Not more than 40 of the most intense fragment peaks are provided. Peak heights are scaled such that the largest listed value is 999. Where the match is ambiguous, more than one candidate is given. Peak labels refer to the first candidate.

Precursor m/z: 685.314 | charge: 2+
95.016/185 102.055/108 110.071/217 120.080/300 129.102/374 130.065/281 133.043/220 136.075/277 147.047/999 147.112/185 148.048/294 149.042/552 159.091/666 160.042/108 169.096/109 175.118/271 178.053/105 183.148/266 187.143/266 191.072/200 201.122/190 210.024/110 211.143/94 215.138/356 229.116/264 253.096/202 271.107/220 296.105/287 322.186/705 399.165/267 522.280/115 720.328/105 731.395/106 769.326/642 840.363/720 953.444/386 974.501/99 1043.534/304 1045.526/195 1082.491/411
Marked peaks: y1 +R = 175.118; y2 +F = 322.186; y7 = 769.326; y8 +A = 840.363; y9 +L = 953.444; y10 +E = 1082.491; b3-H2O = 399.165; immonium E = 102.055; immonium F = 120.080; immonium W = 159.091
Possible sequences: {"WTELAGCTADFR": "99%"}
Modified residues: none; Formula: C60H88N16O19S; Explained intensity: 38%; Order not shown by the fragments: W1-T2, G6-D10

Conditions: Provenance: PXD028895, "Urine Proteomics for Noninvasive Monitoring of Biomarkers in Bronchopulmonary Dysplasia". The sample was sourced from Homo sapiens. The peptides come from proteins digested with trypsin. Instrument: Q Exactive, HCD.